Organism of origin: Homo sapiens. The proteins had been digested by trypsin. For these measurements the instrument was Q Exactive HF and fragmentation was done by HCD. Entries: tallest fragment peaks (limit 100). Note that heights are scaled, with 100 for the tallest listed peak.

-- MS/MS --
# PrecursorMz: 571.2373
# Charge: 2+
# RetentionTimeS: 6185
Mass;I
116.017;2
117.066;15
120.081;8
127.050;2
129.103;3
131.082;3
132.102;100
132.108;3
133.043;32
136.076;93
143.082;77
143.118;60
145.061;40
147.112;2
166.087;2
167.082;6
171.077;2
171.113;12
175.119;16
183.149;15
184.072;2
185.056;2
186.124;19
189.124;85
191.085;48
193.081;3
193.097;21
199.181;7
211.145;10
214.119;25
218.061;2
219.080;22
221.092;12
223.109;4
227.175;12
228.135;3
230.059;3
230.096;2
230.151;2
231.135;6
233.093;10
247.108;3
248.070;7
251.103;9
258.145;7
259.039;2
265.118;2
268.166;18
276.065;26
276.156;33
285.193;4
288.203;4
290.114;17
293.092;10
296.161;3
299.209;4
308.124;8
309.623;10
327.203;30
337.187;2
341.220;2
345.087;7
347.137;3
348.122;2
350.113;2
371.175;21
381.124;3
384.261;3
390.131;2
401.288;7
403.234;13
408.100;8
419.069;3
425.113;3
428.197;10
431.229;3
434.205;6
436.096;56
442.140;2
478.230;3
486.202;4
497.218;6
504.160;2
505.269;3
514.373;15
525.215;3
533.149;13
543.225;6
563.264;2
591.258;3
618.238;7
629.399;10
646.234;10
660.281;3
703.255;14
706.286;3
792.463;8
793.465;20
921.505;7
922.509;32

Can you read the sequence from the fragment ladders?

The precursor m/z of 571.2373 at charge 2+ translates to a neutral mass of 1140.460 Da.

The y-ion series, read from the C-terminus, with a start of 19.018 (water plus a proton):
y1 132.102: +113.084 = L/I
y2 189.124: +57.022 = G
y3 276.156: +87.032 = S
From the final y ion to the whole peptide (MH+): 865.31 = residues left unassigned

Reading from the N-terminal end, the b series starts at a proton (1.007):
b2 276.065: +275.058 = a gap that fits C(+57.02) + D (order open)
b3 436.096: +160.031 = C(+57.02)
b4 533.149: +97.053 = P
b5 646.234: +113.085 = L/I
b6 703.255: +57.021 = G

b 703.255 plus y 276.156 differs from the neutral mass plus two protons by 163.06 = Y

Result: [275.058]C[Carbamidomethyl]PLGYSGL, incomplete where a mass is shown. Any L could be I.

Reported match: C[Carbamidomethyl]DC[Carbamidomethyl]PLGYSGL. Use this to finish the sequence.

- C[Carbamidomethyl]D: calculated 275.058, observed 275.058
Peptide mass: 1140.458 Da (calculated).

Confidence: 0.99
What each peak is: [(132.102, "y1"), (189.124, "y2"), (276.156, "y3"), (276.065, "b2"), (436.096, "b3"), (533.149, "b4"), (646.234, "b5"), (703.255, "b6"), (171.113, "y2-18"), (258.145, "y3-18"), (478.230, "y5-18"), (133.043, "a1"), (248.070, "a2"), (408.100, "a3"), (618.238, "a5"), (268.166, "int PLG"), (290.114, "int GYS-18"), (308.124, "int GYS"), (371.175, "int C[Carbamidomethyl]PL"), (428.197, "int C[Carbamidomethyl]PLG"), (431.229, "int PLGY"), (486.202, "int DC[Carbamidomethyl]PL"), (136.076, "imm Y")]